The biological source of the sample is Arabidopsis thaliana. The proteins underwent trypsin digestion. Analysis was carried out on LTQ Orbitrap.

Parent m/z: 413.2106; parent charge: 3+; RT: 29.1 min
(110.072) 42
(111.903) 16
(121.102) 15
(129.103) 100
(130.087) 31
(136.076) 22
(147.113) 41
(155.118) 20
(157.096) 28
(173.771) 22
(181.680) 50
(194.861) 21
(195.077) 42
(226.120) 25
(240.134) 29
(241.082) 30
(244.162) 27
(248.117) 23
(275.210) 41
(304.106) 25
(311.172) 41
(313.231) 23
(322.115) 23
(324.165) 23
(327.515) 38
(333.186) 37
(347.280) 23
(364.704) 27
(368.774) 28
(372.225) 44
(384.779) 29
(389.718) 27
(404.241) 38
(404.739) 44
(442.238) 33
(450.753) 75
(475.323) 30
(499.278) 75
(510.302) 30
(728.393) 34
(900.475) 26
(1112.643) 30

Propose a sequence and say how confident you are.
[-17.0265]-QEPSSNHSLKK, 99%

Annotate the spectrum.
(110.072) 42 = immonium H
(111.903) 16 = n/a
(121.102) 15 = n/a
(129.103) 100 = y1-H2O+
(130.087) 31 = y1-NH3+
(136.076) 22 = n/a
(147.113) 41 = y1+
(155.118) 20 = n/a
(157.096) 28 = n/a
(173.771) 22 = n/a
(181.680) 50 = n/a
(194.861) 21 = n/a
(195.077) 42 = n/a
(226.120) 25 = n/a
(240.134) 29 = n/a
(241.082) 30 = b2+
(244.162) 27 = n/a
(248.117) 23 = n/a
(275.210) 41 = y2+
(304.106) 25 = n/a
(311.172) 41 = n/a
(313.231) 23 = n/a
(322.115) 23 = n/a
(324.165) 23 = n/a
(327.515) 38 = n/a
(333.186) 37 = y9+++
(347.280) 23 = n/a
(364.704) 27 = n/a
(368.774) 28 = n/a
(372.225) 44 = n/a
(384.779) 29 = n/a
(389.718) 27 = n/a
(404.241) 38 = n/a
(404.739) 44 = n/a
(442.238) 33 = y8-NH3++
(450.753) 75 = y8++
(475.323) 30 = y4+
(499.278) 75 = y9++
(510.302) 30 = n/a
(728.393) 34 = n/a
(900.475) 26 = y8+
(1112.643) 30 = n/a